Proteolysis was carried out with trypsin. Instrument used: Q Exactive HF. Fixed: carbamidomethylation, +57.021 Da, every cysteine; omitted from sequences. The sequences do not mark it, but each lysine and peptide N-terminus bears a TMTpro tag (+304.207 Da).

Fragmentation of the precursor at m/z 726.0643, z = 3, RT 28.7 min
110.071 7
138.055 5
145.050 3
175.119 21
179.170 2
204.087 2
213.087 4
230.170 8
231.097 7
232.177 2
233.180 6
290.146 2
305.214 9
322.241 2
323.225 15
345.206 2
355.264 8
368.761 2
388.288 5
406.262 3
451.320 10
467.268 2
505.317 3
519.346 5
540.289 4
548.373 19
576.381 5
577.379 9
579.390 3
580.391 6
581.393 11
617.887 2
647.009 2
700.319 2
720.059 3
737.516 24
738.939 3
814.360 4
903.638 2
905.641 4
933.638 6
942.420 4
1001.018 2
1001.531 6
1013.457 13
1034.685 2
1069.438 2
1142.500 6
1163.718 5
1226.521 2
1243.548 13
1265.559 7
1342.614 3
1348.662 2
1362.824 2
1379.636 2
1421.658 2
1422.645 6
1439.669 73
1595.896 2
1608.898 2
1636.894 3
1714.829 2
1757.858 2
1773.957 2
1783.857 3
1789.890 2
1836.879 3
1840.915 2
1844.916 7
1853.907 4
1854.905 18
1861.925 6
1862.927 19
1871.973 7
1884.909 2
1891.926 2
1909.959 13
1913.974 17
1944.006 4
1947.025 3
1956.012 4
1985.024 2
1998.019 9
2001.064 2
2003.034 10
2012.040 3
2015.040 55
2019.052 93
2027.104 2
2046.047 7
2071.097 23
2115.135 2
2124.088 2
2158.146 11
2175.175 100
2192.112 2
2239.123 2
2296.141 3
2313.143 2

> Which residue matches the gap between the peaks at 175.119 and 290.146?
The match is aspartate (D): gap 115.027, residue mass 115.027.

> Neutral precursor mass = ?
2175.171 Da, from (m/z − 1.00728) × 3.

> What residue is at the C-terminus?
R, that is, arginine.

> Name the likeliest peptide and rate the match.
KPVTEAQNCHLDR
Confidence: near certain

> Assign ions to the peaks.
y12	1439.669
b1	737.516
y1	175.119
y8	1013.457
y10	1243.548
tag ion	305.214
imm(H)	110.071
y9	1142.500
b12(2+)	1001.531
y12-NH3	1422.645
b3	933.638
b5	1163.718
y6	814.360
y7	942.420
a3	905.641
y4	540.289
y11	1342.614
p-H2O(3+)	720.059
b8(2+)	738.939
b9	1636.894
a9	1608.898
y5	700.319
b4	1034.685
b12-NH3	1985.024
b7	1362.824
b6(2+)	617.887
b10	1773.957
y10-NH3	1226.521
y12-H2O	1421.658
y2	290.146

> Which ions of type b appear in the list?
b1, b3, b4, b5, b6, b7, b8, b9, b10 and b12.

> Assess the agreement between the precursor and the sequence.
Against the calculated m/z of 726.0645, the error is -0.2 ppm.

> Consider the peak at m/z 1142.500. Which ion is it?
The ion y9 accounts for m/z 1142.500: the last 9 residues (EAQNCHLDR), charge 1+.

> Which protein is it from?
Inhibitor of carbonic anhydrase (Inhca, A0ABK0LXQ3), residues 699 to 711 (not unique: other genes encoding it, 1).